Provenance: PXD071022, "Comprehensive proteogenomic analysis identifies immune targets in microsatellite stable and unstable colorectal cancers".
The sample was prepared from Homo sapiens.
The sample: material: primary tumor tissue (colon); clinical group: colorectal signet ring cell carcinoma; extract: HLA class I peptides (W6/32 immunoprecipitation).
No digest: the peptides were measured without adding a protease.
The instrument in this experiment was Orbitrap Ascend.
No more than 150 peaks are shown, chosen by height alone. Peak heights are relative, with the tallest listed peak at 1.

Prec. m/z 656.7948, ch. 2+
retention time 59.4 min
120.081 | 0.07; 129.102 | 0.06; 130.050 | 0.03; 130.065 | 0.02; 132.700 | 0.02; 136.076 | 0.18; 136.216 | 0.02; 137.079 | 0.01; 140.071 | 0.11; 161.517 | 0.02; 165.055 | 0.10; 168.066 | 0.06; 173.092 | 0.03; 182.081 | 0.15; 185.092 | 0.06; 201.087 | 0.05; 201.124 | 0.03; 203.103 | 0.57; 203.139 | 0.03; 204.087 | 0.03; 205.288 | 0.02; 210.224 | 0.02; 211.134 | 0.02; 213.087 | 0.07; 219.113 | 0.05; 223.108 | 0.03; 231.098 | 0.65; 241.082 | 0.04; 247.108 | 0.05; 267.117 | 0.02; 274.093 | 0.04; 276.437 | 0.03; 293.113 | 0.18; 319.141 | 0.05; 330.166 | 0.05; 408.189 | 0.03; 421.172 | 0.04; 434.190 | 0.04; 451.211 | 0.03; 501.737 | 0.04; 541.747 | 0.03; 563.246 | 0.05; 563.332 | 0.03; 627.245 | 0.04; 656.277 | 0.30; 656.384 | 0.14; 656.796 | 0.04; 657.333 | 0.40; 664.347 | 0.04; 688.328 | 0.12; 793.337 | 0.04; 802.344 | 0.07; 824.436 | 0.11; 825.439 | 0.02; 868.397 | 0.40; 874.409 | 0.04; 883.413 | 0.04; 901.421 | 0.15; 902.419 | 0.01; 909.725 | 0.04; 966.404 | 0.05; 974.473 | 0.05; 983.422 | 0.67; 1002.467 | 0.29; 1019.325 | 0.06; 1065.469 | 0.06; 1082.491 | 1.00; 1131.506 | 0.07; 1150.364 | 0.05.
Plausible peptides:
  TEVDSRWQEY [confident, 99%]
Mods: none | Molecular formula: C57H81N15O21 | Backbone bonds with an ion: 7 of 9 | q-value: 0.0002 | Taxon: Homo sapiens | Measured neutral mass: 1311.575 Da | Stretches of unproven order: T1-E2, S5-R6
Identified fragments: Y immonium = 136.076, Y immonium iso1 = 137.079, y(1) = 182.081, a(2) = 203.103, b(2)-H2O = 213.087, b(2) = 231.098, y(2)-H2O = 293.113, b(3) = 330.166, y(3)-H2O = 421.172, b(8)++ = 501.737, y(8)++ = 541.747, prec++ = 656.796, b(6) = 688.328, y(6) = 868.397, b(7) = 874.409, y(7)-NH3 = 966.404, a(8) = 974.473, y(7) = 983.422, b(8) = 1002.467, y(8)-NH3 = 1065.469, y(8) = 1082.491, b(9) = 1131.506